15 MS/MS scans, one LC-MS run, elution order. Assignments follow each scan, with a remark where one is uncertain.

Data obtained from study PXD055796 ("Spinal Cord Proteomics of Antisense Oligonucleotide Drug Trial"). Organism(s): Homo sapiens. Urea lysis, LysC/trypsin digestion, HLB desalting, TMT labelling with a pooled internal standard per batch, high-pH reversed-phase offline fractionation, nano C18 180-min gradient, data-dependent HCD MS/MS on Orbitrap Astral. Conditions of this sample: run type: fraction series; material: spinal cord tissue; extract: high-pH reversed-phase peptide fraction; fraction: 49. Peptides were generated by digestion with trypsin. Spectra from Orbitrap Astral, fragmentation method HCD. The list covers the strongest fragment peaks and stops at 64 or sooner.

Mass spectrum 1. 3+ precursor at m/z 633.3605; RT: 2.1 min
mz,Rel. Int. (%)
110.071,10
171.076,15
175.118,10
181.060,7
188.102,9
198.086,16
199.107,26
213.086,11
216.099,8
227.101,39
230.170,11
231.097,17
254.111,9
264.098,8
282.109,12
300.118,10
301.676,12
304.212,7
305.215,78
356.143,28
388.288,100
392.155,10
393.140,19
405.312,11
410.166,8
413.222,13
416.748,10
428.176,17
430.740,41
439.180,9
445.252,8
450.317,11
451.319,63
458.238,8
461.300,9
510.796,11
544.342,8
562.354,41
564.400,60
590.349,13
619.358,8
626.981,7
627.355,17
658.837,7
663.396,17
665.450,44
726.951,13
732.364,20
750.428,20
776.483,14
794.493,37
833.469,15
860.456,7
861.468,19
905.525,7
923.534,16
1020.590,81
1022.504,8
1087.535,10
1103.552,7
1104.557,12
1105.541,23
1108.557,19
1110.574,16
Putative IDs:
- QSTEK[TMTpro]PEETLK[TMTpro]	secure, 99%
Modifications: a TMTpro tag on K5 and a TMTpro tag on K11 | Calculated mass: 1897.0654 Da | Precursor mass error: -3.0 ppm | Residues the ladder does not order: Q1-S2, T3-E4
Matched peaks: [(1020.590, "y6"), (305.215, "tag ion"), (451.319, "y1"), (564.400, "y2"), (665.450, "y3"), (562.354, "internal-EK[TMTpro]"), (430.740, "b5-H2O++"), (227.101, "internal-PE"), (794.493, "y4"), (356.143, "internal-PEE"), (199.107, "internal-PE-CO"), (750.428, "internal-STEK[TMTpro]"), (861.468, "b5-NH3"), (663.396, "internal-TEK[TMTpro]"), (231.097, "internal-TE"), (428.176, "b4-H2O"), (627.355, "p-H2O+++"), (198.086, "b2-H2O"), (923.534, "y5"), (776.483, "y4-H2O"), (726.951, "y7++"), (510.796, "y6++"), (213.086, "internal-TE-H2O"), (300.118, "b3-NH3"), (188.102, "a2"), (216.099, "b2"), (544.342, "internal-EK[TMTpro]-H2O"), (905.525, "y5-H2O"), (658.837, "b9-H2O++")]

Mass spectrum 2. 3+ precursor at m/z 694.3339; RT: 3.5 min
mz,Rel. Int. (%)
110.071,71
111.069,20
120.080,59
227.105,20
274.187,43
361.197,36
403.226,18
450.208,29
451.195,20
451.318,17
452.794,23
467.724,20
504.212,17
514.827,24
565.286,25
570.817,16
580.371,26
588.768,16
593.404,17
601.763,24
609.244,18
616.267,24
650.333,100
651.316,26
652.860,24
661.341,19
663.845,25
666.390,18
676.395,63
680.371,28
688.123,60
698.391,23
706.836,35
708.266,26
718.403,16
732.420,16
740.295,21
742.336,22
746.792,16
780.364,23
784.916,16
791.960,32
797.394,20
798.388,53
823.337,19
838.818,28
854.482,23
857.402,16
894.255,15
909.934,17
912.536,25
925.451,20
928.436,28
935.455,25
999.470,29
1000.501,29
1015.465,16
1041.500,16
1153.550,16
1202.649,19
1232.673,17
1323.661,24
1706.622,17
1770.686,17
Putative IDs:
- [TMTpro]-ETDFMAFHQEHEVR via the M+1 peak	secure, 98%
Modifications: a TMTpro tag on the N-terminus | Calculated mass: 2078.9805 Da | Residues the ladder does not order: E1-D3, H8-H11, V13-R14
Matched peaks: [(650.333, "b3"), (110.071, "Imm-H"), (120.080, "Imm-F"), (274.187, "y2"), (706.836, "y11-H2O++"), (999.470, "b6"), (928.436, "b5"), (651.316, "y5-H2O"), (780.364, "y6-NH3"), (467.724, "y7++"), (797.394, "b4"), (403.226, "y3")]

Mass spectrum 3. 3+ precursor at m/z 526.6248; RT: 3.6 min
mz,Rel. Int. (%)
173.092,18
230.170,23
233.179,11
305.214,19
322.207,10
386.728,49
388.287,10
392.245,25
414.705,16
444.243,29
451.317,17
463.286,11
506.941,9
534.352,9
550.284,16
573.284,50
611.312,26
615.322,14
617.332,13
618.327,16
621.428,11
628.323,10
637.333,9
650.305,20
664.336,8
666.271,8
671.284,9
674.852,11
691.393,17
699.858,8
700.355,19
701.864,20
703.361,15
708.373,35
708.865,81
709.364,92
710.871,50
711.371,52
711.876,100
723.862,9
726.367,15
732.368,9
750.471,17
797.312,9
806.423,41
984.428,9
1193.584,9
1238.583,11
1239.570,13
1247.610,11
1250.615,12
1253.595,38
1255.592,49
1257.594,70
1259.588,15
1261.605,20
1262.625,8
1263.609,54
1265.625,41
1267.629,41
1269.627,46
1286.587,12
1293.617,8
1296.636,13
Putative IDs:
- [TMTpro]-SAVEDEGLK[TMTpro] plus a sodium ion in place of a proton (+21.982 Da), site not determined	uncertain, 40%
Matched peaks: [(386.728, "y4++"), (806.423, "b5"), (444.243, "y5++"), (392.245, "b1"), (305.214, "tag ion"), (691.393, "b4"), (451.317, "y1"), (463.286, "b2"), (621.428, "y3"), (534.352, "a3")]

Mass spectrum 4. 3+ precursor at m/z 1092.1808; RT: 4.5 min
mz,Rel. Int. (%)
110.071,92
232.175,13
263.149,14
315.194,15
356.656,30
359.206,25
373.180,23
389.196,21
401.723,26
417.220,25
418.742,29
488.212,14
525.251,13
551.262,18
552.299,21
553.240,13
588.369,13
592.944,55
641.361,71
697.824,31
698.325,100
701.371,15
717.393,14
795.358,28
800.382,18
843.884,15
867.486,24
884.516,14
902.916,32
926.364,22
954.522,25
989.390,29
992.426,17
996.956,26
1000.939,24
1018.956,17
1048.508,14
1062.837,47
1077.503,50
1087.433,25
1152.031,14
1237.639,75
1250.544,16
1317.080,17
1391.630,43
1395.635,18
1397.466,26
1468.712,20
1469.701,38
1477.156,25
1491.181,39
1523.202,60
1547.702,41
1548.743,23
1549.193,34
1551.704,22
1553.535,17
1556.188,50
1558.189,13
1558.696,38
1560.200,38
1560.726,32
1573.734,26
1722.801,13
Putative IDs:
- [TMTpro]-STFVQSPADAC[Carbamidomethyl]TPPDTSSASEDEGSLRR via the M+2 peak	probable, 90%
Modifications: a TMTpro tag on the N-terminus and carbamidomethylation on C11 | Calculated mass: 3271.5224 Da | Residues the ladder does not order: S1-F3, V4-Q5, P7-D9, A10-C11, T12-D15, T16-A19, S20-D22, G24-R28
Matched peaks: [(698.325, "y13++ iso1"), (1237.639, "b9"), (902.916, "y17++"), (697.824, "y13++"), (795.358, "y15-NH3++"), (954.522, "b6"), (359.206, "y6++"), (867.486, "b5"), (1468.712, "b11"), (551.262, "y10-H2O++"), (1317.080, "y25++"), (843.884, "y16-NH3++"), (717.393, "y6"), (1048.508, "y9"), (588.369, "y5")]

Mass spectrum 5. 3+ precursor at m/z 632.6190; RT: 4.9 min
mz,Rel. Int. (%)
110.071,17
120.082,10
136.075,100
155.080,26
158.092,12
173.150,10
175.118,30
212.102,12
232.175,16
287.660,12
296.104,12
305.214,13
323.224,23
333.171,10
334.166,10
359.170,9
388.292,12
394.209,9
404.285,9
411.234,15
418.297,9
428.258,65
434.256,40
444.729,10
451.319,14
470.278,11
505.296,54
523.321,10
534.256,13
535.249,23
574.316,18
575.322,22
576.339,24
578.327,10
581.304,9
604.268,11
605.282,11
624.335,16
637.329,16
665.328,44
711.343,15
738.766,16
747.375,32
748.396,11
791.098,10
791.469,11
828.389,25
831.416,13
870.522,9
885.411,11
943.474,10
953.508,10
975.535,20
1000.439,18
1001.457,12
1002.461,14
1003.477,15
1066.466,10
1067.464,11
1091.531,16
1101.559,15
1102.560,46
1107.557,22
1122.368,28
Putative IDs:
- [TMTpro]-EAC[Carbamidomethyl]YGDM[Oxidation]DGFPGVR via the M+2 peak	secure, 99%
Modifications: a TMTpro tag on the N-terminus, carbamidomethylation on C3 and oxidation on M7 | Calculated mass: 1892.8358 Da | Residues the ladder does not order: D8-G9, P11-V13
Matched peaks: [(136.075, "Imm-Y"), (428.258, "y4"), (505.296, "b2"), (665.328, "b3"), (434.256, "b1"), (747.375, "y7"), (175.118, "y1"), (155.080, "internal-PG"), (828.389, "b4"), (575.322, "y5"), (1000.439, "b6"), (637.329, "a3"), (411.234, "y4-NH3"), (1002.461, "y10-CH4SO"), (305.214, "tag ion"), (158.092, "y1-NH3"), (1067.464, "y10 iso1"), (885.411, "b5"), (1066.466, "y10"), (120.082, "Imm-F"), (359.170, "internal-GFPG")]

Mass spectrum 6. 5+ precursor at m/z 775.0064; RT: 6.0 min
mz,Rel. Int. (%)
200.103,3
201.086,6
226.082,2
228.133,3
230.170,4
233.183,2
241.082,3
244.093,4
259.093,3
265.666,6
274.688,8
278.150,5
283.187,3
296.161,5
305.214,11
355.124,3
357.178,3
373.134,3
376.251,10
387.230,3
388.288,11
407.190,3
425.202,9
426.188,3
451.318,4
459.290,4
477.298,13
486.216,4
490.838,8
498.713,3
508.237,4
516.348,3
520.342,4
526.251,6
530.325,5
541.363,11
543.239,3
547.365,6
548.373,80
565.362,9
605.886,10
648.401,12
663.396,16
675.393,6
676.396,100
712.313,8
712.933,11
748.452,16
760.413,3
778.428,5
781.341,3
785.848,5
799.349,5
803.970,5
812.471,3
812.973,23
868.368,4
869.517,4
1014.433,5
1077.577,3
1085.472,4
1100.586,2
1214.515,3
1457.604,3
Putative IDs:
- [TMTpro]-ATAQPPTETGESSQAEENIEAVDETK[TMTpro]PK[TMTpro] via the M+1 peak	secure, 98%
Modifications: a TMTpro tag on the N-terminus, a TMTpro tag on K26 and a TMTpro tag on K28 | Calculated mass: 3869.0000 Da | Residues the ladder does not order: A3-Q4, P5-E8, T9-N18
Matched peaks: [(676.396, "b4"), (548.373, "y2"), (812.973, "y9++"), (748.452, "y8++"), (663.396, "y6++"), (477.298, "b2"), (648.401, "a4"), (712.933, "y7++"), (305.214, "tag ion"), (541.363, "y4++"), (376.251, "b1"), (605.886, "y5++"), (425.202, "internal-PPTE"), (490.838, "y3++"), (274.688, "y2++"), (201.086, "internal-AE"), (526.251, "internal-PPTET"), (530.325, "b3-H2O"), (278.150, "internal-PPT-H2O"), (296.161, "internal-PPT"), (778.428, "internal-DETK[TMTpro]"), (803.970, "y9-H2O++"), (451.318, "y1"), (244.093, "internal-EN"), (869.517, "y10++"), (459.290, "b2-H2O"), (520.342, "a3"), (486.216, "internal-EENI"), (241.082, "internal-EE-H2O"), (355.124, "internal-EEN-H2O"), (373.134, "internal-EEN"), (357.178, "internal-ENI"), (259.093, "internal-EE"), (200.103, "internal-AQ"), (228.133, "internal-NI"), (1100.586, "b8"), (226.082, "internal-EN-H2O")]

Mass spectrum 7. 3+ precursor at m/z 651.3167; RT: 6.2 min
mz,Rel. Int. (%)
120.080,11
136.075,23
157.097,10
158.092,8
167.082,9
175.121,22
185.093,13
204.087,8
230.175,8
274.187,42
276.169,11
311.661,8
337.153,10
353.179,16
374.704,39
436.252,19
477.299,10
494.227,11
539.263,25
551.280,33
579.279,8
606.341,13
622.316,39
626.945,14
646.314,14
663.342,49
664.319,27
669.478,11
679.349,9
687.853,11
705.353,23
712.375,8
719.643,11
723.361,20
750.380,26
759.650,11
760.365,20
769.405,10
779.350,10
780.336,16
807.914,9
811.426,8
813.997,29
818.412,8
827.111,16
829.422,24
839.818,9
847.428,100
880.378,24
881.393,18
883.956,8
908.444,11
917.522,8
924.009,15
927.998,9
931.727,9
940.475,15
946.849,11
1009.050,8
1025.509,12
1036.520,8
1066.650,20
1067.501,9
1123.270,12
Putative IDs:
- [TMTpro]-TAEYTSITDC[Carbamidomethyl]IDTR via the M+2 peak	favoured, 70%
Matched peaks: [(664.319, "y5"), (880.378, "y7"), (136.075, "Imm-Y"), (175.121, "y1"), (606.341, "b3"), (276.169, "y2"), (769.405, "b4"), (477.299, "b2"), (779.350, "y6"), (158.092, "y1-NH3")]

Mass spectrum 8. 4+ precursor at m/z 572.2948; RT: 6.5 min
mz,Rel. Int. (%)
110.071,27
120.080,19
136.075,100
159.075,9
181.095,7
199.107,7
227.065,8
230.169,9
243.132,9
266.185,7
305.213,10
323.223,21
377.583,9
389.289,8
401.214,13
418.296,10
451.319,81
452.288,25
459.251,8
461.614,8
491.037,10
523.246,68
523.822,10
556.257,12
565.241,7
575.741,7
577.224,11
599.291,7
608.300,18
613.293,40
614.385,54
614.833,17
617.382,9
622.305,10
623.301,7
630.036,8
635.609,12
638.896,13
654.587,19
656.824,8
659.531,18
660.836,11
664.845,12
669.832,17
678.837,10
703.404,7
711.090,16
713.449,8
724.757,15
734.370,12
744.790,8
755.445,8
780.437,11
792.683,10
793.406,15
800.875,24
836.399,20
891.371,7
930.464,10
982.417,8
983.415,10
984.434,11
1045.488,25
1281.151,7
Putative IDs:
- [TMTpro]-FPEDHDPTIEDAYK[TMTpro] via the M+1 peak	secure, 99%
Modifications: a TMTpro tag on the N-terminus and a TMTpro tag on K14 | Calculated mass: 2284.1509 Da | Residues the ladder does not order: P2-D4, P7-T8, E10-D11
Matched peaks: [(136.075, "Imm-Y"), (451.319, "y1"), (523.246, "b6++"), (614.385, "y2"), (613.293, "b8-H2O++"), (110.071, "Imm-H"), (452.288, "b1"), (1045.488, "b6"), (800.875, "b11++"), (836.399, "b12++"), (120.080, "Imm-F"), (669.832, "b9-H2O++"), (793.406, "b4"), (734.370, "b10-H2O++"), (678.837, "b9++"), (930.464, "b5"), (305.213, "tag ion"), (622.305, "b8++"), (243.132, "internal-IE"), (199.107, "internal-PT"), (181.095, "internal-PT-H2O")]

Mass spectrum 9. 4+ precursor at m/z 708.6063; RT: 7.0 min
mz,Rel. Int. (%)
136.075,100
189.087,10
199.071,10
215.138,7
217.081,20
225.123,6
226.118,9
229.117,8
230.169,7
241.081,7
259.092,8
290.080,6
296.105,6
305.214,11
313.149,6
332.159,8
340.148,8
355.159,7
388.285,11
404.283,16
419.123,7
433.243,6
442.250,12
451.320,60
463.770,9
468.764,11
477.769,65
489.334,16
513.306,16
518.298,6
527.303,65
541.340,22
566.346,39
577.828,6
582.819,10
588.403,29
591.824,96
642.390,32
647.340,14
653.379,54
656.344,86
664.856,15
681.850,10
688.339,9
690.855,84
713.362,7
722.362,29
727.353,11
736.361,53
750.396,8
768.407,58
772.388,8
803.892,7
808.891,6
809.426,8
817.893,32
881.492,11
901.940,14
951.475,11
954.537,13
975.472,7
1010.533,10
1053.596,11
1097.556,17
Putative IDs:
- [TMTpro]-VHTPSGAVEEC[Carbamidomethyl]YVSELDSDK[TMTpro] via the M+1 peak	secure, 99%
Modifications: a TMTpro tag on the N-terminus, carbamidomethylation on C11 and a TMTpro tag on K20 | Calculated mass: 2829.3988 Da | Residues the ladder does not order: P4-G6
Matched peaks: [(136.075, "Imm-Y"), (591.824, "b9++"), (656.344, "b10++"), (527.303, "b8++"), (477.769, "b7++"), (451.320, "y1"), (768.407, "y4"), (653.379, "y3"), (736.361, "b11++"), (566.346, "y2"), (642.390, "b3"), (817.893, "b12++"), (541.340, "b2"), (217.081, "internal-SE"), (1097.556, "y7"), (404.283, "b1"), (647.340, "b10-H2O++"), (901.940, "b14-H2O++"), (954.537, "b7"), (442.250, "b6++"), (305.214, "tag ion"), (1053.596, "b8"), (468.764, "b7-H2O++"), (881.492, "y5"), (727.353, "b11-H2O++"), (1010.533, "y6"), (199.071, "internal-SE-H2O"), (582.819, "b9-H2O++"), (189.087, "internal-SE-CO"), (750.396, "y4-H2O"), (229.117, "internal-VE"), (259.092, "internal-EE"), (241.081, "internal-EE-H2O"), (419.123, "internal-EEC[Carbamidomethyl]"), (975.472, "b15++"), (433.243, "b6-H2O++"), (518.298, "b8-H2O++"), (313.149, "internal-PSGA"), (290.080, "internal-EC[Carbamidomethyl]"), (808.891, "b12-H2O++")]

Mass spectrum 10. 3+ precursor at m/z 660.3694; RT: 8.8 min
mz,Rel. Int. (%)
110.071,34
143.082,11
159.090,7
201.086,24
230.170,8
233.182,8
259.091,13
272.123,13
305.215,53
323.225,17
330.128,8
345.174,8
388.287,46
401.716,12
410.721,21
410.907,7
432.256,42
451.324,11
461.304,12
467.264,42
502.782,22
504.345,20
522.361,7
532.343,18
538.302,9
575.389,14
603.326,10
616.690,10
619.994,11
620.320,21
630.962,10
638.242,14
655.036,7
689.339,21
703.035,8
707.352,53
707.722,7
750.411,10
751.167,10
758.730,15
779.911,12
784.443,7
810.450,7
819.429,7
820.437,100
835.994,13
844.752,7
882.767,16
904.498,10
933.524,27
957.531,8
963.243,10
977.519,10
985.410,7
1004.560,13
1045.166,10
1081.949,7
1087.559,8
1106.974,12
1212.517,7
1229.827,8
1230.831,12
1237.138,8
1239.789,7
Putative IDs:
- [TMTpro]-AEDSLLAAEE[Dehydrated]AAAK[TMTpro]	outside chance, 20%
- [TMTpro]-AEDSLLAAE[Dehydrated]EAAAK[TMTpro]	outside chance, 20%
Localization is not certain.
Matched peaks (best match): [(820.437, "b5"), (707.352, "b4"), (305.215, "tag ion"), (933.524, "b6"), (620.320, "b3"), (689.339, "b4-H2O"), (504.345, "y2-H2O"), (1004.560, "b7"), (272.123, "internal-AAE"), (451.324, "y1"), (904.498, "y6"), (957.531, "y7-H2O"), (522.361, "y2")]

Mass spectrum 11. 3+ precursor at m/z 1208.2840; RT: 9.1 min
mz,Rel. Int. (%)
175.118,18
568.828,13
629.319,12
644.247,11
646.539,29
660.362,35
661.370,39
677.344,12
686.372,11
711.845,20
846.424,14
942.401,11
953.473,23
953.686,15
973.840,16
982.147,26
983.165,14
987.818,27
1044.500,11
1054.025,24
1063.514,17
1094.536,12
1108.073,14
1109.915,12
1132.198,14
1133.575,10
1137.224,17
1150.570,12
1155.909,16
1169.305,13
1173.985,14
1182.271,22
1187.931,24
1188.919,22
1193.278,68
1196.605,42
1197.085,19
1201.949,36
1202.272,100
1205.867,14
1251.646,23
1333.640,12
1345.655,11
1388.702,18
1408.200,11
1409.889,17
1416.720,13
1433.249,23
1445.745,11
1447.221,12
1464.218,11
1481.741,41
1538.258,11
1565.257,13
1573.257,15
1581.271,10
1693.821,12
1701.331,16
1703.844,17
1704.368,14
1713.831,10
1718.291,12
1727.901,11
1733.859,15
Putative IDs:
- [TMTpro]-LQDETNLRLEAENNLAAYRQEADEATLAR via the M+1 peak	uncertain, 60%
Matched peaks: [(1202.272, "p-NH3+++"), (1481.741, "b23++"), (661.370, "b3"), (1201.949, "p-H2O+++"), (660.362, "y6"), (987.818, "y26+++"), (953.473, "y17++"), (1251.646, "b19-NH3++"), (711.845, "y12++"), (1388.702, "b21++"), (175.118, "y1"), (1573.257, "b25-NH3++"), (846.424, "y8"), (1416.720, "y25++"), (1044.500, "y19-H2O++"), (1408.200, "y25-NH3++")]

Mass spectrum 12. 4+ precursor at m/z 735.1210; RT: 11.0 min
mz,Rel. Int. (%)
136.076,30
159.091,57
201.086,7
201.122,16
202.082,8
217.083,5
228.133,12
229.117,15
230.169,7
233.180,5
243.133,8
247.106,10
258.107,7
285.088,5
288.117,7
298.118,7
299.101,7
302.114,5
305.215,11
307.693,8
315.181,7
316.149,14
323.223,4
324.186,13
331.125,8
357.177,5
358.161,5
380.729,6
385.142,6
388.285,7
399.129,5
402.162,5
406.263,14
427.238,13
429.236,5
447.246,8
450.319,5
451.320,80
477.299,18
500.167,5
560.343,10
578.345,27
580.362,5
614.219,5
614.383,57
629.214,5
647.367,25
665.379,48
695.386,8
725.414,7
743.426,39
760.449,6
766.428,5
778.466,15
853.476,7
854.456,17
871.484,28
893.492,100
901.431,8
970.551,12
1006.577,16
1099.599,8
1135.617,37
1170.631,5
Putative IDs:
- [TMTpro]-TATSLDLEWDNSEAEVQEYK[TMTpro] via the M+1 peak	secure, 99%
Modifications: a TMTpro tag on the N-terminus and a TMTpro tag on K20 | Calculated mass: 2935.4584 Da | Residues the ladder does not order: W9-E13
Matched peaks: [(893.492, "b6"), (451.320, "y1"), (614.383, "y2"), (159.091, "Imm-W"), (665.379, "b4"), (743.426, "y3"), (1135.617, "b8"), (136.076, "Imm-Y"), (871.484, "y4"), (578.345, "b3"), (647.367, "b4-H2O"), (477.299, "b2"), (854.456, "y4-NH3"), (1006.577, "b7"), (201.122, "internal-SL"), (229.117, "internal-LD"), (778.466, "b5"), (406.263, "b1"), (316.149, "internal-SLD"), (427.238, "y4-H2O++"), (970.551, "y5"), (228.133, "internal-VQ"), (305.215, "tag ion"), (243.133, "internal-LE"), (331.125, "internal-NSE"), (901.431, "y12++"), (1099.599, "y6"), (307.693, "y2++"), (202.082, "internal-NS"), (853.476, "y4-H2O"), (201.086, "internal-EA"), (725.414, "y3-H2O"), (288.117, "internal-SEA"), (258.107, "internal-QE"), (760.449, "b5-H2O"), (358.161, "internal-DLE"), (1170.631, "y7"), (302.114, "internal-WD"), (357.177, "internal-EVQ"), (217.083, "internal-SE"), (429.236, "internal-SLDL"), (402.162, "internal-NSEA")]

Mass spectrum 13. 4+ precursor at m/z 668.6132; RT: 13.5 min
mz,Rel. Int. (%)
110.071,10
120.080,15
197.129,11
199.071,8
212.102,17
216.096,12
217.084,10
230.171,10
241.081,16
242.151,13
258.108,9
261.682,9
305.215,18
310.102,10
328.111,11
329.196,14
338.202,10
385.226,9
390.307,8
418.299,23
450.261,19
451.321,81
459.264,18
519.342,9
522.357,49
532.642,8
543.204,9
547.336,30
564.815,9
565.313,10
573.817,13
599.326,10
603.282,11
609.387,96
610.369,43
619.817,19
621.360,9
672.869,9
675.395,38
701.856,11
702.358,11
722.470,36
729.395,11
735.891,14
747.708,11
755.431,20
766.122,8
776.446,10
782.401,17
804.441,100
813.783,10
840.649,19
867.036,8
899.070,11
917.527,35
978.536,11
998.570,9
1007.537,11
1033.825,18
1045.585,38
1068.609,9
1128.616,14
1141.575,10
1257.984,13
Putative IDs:
- [TMTpro]-LEQEIQTLESEESQISAK[TMTpro] via the M+1 peak	secure, 99%
Modifications: a TMTpro tag on the N-terminus and a TMTpro tag on K18 | Calculated mass: 2669.4257 Da | Residues the ladder does not order: T7-Q14
Matched peaks: [(804.441, "b4"), (609.387, "y3"), (451.321, "y1"), (522.357, "y2"), (1045.585, "b6"), (675.395, "b3"), (722.470, "y4"), (917.527, "b5"), (547.336, "b2"), (418.299, "b1"), (305.215, "tag ion"), (1128.616, "b7-H2O"), (242.151, "internal-IQ"), (216.096, "internal-SQ"), (776.446, "a4"), (519.342, "a2"), (258.108, "internal-EQ"), (261.682, "y2++"), (390.307, "a1")]

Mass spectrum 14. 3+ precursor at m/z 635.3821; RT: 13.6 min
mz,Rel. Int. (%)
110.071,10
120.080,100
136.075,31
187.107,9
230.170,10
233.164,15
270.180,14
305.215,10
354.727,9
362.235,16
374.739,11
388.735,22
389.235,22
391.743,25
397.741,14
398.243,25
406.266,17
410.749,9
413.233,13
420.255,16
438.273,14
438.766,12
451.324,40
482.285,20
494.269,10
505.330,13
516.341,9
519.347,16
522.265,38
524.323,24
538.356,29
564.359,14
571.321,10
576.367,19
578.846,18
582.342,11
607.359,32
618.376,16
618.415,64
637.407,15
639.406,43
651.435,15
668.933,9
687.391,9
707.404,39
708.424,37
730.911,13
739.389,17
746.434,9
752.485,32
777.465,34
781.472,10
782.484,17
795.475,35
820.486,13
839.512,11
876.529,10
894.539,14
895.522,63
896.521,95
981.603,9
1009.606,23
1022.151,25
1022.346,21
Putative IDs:
- [TMTpro]-SLAMLQLYINK[TMTpro] via the M+2 peak	outside chance, 30%
- [TMTpro]-SLAMLQLYIN[Deamidated]K[TMTpro] via the M+1 peak	outside chance, 5%
Either deamidation, or the instrument picked a heavier isotope.
Matched peaks (best match): [(451.324, "y1"), (707.404, "b4"), (136.075, "Imm-Y"), (576.367, "b3"), (820.486, "b5"), (505.330, "b2"), (305.215, "tag ion")]

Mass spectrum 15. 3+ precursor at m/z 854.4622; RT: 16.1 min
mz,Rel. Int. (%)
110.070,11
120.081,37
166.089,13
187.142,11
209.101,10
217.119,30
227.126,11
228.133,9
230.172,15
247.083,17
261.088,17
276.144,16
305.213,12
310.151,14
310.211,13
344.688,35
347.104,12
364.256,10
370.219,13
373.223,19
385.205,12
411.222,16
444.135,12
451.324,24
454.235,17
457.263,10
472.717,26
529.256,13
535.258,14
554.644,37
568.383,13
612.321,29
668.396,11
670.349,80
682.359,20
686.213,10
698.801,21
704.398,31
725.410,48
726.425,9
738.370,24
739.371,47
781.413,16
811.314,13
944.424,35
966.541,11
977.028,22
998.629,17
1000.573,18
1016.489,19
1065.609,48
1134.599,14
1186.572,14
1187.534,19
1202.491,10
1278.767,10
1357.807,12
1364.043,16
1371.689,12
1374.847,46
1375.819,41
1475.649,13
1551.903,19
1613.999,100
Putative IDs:
- [TMTpro]-SMFC[Carbamidomethyl]NLEPVLVQLIHSVNR via the M+1 peak	favoured, 70%
Matched peaks: [(670.349, "b3"), (1065.609, "y9"), (725.410, "y6"), (1374.847, "y12"), (120.081, "Imm-F"), (944.424, "b5"), (612.321, "y5"), (1186.572, "b7"), (310.211, "internal-PVL"), (370.219, "y3-H2O"), (1357.807, "y12-NH3"), (305.213, "tag ion"), (966.541, "y8"), (110.070, "Imm-H"), (364.256, "a1")]